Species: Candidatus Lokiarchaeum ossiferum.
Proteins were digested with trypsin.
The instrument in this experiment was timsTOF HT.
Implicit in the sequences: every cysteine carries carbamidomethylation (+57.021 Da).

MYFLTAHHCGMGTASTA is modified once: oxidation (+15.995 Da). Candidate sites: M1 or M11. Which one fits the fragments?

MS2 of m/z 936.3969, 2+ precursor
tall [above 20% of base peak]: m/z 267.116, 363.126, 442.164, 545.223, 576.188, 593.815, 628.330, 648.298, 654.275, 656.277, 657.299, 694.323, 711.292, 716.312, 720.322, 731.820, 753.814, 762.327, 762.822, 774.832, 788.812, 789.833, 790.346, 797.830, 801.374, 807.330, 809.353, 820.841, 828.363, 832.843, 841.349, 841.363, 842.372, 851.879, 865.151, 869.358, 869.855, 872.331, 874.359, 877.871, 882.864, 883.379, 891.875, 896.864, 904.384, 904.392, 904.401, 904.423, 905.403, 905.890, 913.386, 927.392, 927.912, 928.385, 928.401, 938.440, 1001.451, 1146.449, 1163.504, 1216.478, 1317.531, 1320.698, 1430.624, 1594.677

With the modification at M11, the peptide reads MYFLTAHHCGM(ox)GTASTA. y7 at 654.275, y8 at 711.292 and y13 at 1317.531 can be matched with the modification on M11, but not with it on M1.

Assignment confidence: firm, 98%
Matched peaks:
a2	267.116
y7	654.275
y8	711.292
b13^2+	762.327
b14^2+	797.830
y9-CH4SO	807.330
b15^2+	841.349
b16-H2O^2+	882.864
b16^2+	891.875
p-CH4SO^2+	904.401
p-H2O^2+	927.392
b8	1001.451
y12	1216.478
y13	1317.531
y14	1430.624
b14	1594.677